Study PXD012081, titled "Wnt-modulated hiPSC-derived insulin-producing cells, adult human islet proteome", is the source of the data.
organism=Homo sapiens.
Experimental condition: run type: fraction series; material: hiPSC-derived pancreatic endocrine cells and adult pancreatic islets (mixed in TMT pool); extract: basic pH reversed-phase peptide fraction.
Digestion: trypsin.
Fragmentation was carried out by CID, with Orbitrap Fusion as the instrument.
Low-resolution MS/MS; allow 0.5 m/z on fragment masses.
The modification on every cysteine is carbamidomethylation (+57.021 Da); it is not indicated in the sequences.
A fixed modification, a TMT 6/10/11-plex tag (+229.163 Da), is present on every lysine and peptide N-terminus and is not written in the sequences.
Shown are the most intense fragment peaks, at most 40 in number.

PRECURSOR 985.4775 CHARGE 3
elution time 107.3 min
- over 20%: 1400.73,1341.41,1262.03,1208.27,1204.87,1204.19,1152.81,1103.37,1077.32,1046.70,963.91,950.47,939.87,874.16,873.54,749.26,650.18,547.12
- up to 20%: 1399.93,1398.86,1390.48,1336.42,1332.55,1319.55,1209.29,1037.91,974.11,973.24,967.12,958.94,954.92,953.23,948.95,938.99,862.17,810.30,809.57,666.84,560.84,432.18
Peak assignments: b2 at 432.18; b3 at 547.12; b8^2 at 560.84; y5 at 650.18; b10^2 at 666.84; y6 at 749.26; b13^2 at 810.30; b14^2 or y23-H2O^3 at 874.16; b15^2 at 939.87; b17-H2O^2 at 1037.91; b17^2 at 1046.70; y9 at 1077.32; b18^2 at 1103.37; y21^2 at 1204.87; y22^2 at 1262.03; y23^2 or y11-NH3 at 1319.55; b10 at 1332.55; y11 at 1336.42; b22^2 at 1341.41; b23^2 at 1390.48
First choice: SDDSSRNEVISAQQMSQIVSCEVR, high, 99%
Formula: C115[13C]4H201N36[15N]O46S2
Taxon: Homo sapiens
Residues whose order the peaks leave open: S1-D2, S4-E8, V9-I10, S11-Q13, Q14-M15, S16-Q17, S20-E22